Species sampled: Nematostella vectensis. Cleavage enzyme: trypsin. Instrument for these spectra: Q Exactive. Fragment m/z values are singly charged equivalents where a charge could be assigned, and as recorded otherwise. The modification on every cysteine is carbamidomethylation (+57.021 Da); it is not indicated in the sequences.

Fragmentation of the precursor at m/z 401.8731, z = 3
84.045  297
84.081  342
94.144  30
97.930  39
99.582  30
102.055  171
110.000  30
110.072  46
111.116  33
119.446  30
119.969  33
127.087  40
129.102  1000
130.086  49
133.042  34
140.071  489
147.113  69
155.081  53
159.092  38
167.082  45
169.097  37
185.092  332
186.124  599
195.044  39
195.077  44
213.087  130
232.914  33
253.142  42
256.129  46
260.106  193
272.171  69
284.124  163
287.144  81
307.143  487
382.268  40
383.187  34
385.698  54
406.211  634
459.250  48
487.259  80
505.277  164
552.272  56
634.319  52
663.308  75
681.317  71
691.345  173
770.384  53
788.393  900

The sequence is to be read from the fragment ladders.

The neutral mass calculated from the precursor m/z 401.8731 and charge 3+ is 1202.597 Da.

y ions: C-terminus first, starting mass water plus a proton (19.018):
y1 147.113: +128.095 = K
y2 307.143: +160.030 = C(+57.02)
y3 406.211: +99.068 = V
y4 505.277: +99.066 = V
y5 634.319: +129.042 = E
y6 691.345: +57.026 = G
y7 788.393: +97.048 = P
Beyond the last y ion, up to the whole peptide (MH+): 415.21 = an unread stretch

These steps get as far as {415.21}PGEVVCK, leaving the gaps open.

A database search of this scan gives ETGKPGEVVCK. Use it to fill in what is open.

415.21 Da is ETGK, whose residues add up to 415.207.
Peptide mass: 1202.597 Da (calculated).

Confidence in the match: 99%
Explained peaks: immonium E-H2O = 84.045; immonium K-NH3 = 84.081; a1 = 102.055; internal PG-CO = 127.087; y1-H2O = 129.102; y1-NH3 = 130.086; immonium C(cam) = 133.042; y1 = 147.113; internal PG = 155.081; internal GK = 186.124; b2-H2O = 213.087; y4++ = 253.142; internal VC = 260.106; internal PGE = 284.124; y2 = 307.143; y7-H2O++ = 385.698; y3 = 406.211; y9++ = 487.259; y4 = 505.277; b6-H2O = 552.272; y5 = 634.319; b7-H2O = 681.317; y6 = 691.345; y7-H2O = 770.384; y7 = 788.393